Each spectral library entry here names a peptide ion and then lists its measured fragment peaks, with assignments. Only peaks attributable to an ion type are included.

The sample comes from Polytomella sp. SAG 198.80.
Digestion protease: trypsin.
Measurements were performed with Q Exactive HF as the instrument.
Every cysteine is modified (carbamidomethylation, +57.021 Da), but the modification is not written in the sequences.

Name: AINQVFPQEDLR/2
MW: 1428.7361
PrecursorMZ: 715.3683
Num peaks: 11
157.13 2 a2
175.12 4 y1
185.13 2 b2
243.11 7 int. NQ
288.20 9 y2
299.17 2 b3
342.17 4 int. NQV
427.23 5 b4
757.38 69 y6
904.44 100 y7
1003.51 54 y8
Assignment confidence: 99%

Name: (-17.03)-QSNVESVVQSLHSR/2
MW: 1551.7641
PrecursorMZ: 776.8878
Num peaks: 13
110.07 10 Imm-H
313.11 14 b3
384.19 29 a4
399.21 5 y3
412.18 25 b4
541.23 8 b5
599.33 13 y5
610.24 7 b6-H2O
727.39 39 y6
826.45 70 y7
925.52 19 y8
1012.56 97 y9
1141.59 100 y10
Assignment confidence: 99%

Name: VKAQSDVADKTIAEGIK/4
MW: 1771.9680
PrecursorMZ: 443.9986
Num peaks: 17
129.10 51 y1-H2O
130.09 10 y1-NH3
147.11 17 y1
244.13 10 int. DK
317.22 11 y3
416.21 8 int. ADKT
430.27 9 y8²⁺
446.26 13 y4
514.30 10 b5
517.30 65 y5
523.30 27 y10²⁺
563.30 8 b11-H2O²⁺
612.29 10 b6-NH3
629.34 80 b6
630.39 25 y6
713.42 20 y7-H2O
731.43 100 y7
Assignment confidence: 99%

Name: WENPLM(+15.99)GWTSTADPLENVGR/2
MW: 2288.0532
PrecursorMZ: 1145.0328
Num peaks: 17
159.09 1 Imm-W
232.14 2 y2
316.13 1 b2
331.21 1 y3
358.18 2 int. PLM(+15.99)
391.14 1 int. M(+15.99)GW
415.20 4 int. PLM(+15.99)G
430.17 2 b3
445.25 5 y4
601.27 2 int. PLM(+15.99)GW
784.43 100 y7
899.45 8 y8
970.49 5 y9
1071.52 6 y10
1158.57 30 y11
1259.62 48 y12
1502.71 56 y14
Assignment confidence: 98%

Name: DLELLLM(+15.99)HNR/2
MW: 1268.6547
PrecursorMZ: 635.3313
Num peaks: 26
175.12 4 y1
201.12 35 a2
215.14 3 int. LE-CO
229.12 25 b2
243.13 5 int. LE
289.16 6 y2
343.67 3 y5²⁺
358.16 38 b3
400.21 5 y6²⁺
409.19 4 y3-NH3
426.22 18 y3
456.76 2 y7²⁺
471.24 19 b4
509.25 29 y4-CH4SO
512.27 4 y8-H2O²⁺
573.25 22 y4
584.32 5 b5
622.34 79 y5-CH4SO
669.31 4 y5-NH3
686.33 52 y5
735.42 100 y6-CH4SO
799.42 54 y6
848.50 80 y7-CH4SO
912.50 36 y7
977.55 94 y8-CH4SO
1041.53 21 y8
Assignment confidence: 99%

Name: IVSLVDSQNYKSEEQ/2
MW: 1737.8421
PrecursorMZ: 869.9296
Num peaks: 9
185.17 19 a2
213.16 21 b2
282.18 32 b3-H2O
300.19 30 b3
395.27 13 b4-H2O
620.29 58 y5
783.36 33 y6
897.40 42 y7
1227.52 100 y10
Assignment confidence: 99%